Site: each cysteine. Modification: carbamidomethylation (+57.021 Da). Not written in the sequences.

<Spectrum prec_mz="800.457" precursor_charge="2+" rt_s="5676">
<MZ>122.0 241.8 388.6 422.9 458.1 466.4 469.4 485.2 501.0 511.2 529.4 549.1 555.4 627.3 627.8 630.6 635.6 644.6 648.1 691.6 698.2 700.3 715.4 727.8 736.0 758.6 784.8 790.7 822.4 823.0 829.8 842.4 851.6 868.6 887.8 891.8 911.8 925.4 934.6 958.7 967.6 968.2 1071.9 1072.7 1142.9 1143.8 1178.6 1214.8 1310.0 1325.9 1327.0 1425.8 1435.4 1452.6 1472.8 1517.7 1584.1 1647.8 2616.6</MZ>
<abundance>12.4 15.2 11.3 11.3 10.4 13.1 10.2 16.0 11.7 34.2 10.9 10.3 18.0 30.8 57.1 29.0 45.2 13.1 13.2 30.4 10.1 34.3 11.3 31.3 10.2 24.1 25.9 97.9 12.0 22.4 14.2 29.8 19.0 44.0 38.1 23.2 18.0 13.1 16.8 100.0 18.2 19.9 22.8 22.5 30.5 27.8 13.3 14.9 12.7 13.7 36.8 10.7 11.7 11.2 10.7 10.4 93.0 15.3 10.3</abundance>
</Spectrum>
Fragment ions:
- y8, 958.7
- y7, 887.8
- y12^2, 700.3
- b13^2, 727.8
- y11-H2O^2, 627.3
- y10, 1142.9
- y12-H2O^2, 691.6
- b8, 842.4
- y5, 630.6
- y10 M+1, 1143.8
- y6, 758.6
- y9, 1071.9
- b12, 1325.9
- y3, 388.6
- b5, 529.4
Best hit: SLEQALAEQELLKK
Probability: 99%
Formula: C70H122N18O24 | Theoretical neutral mass: 1598.8879 Da | Explained intensity: 33% | Cleavages seen: 10 of 13 | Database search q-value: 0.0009 | Source protein: Pyruvate carboxylase subunit B, PycB-like (dnm_059070, A0A975GQF6) | Protein positions: 492-505 | Protein's organism: Desulfonema magnum

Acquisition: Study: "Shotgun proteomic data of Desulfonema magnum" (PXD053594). organism=Desulfonema magnum str. Montpellier. Experimental condition: material: cells; medium: 4-hydroxybenzoate; extract: whole-cell lysate, in-solution tryptic digest (shotgun). For digestion, trypsin was used. The instrument was Bruker Daltonics amaZon series. The fragment scans are low resolution (about ±0.5 m/z).